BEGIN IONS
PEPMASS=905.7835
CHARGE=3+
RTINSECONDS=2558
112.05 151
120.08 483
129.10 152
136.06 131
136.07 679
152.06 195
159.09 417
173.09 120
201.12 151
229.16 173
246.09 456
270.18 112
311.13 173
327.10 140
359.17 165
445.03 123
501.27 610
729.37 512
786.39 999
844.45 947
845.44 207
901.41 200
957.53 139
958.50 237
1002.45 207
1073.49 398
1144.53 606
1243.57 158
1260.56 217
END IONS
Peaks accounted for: 501.27 y4 | 729.37 y6 | 786.39 y7 | 901.41 y8 | 1002.45 y9 | 1073.49 y10 | 1144.53 y11 | 246.09 b2 | 359.17 b3 | 1260.56 b13 | 173.09 int. AT
First choice: NMITGAAQMDGGILVVAATDGPMPQTR
Assignment confidence: 90%
Mods: none | Monoisotopic mass: 2714.3190 Da | Precursor error: +3.6 ppm | Species: Vibrio cholerae | Precursor neutral mass: 2714.329 Da | Order taken from the database: N1-M2, T4-I13, L14-V16, P22-M23, P24-R27

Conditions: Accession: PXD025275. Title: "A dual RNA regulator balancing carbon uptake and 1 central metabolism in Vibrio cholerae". Species sampled: Vibrio cholerae O1 biovar El Tor str. N16961. Recorded for this sample: material: cell lysate immunoprecipitate; genotype: wild type with empty vector control; treatment: anti-FLAG pull-down; medium: LB; time: mid-log phase. Digest: trypsin. Mass spectrometer: Q Exactive Plus. Fragmentation method: HCD.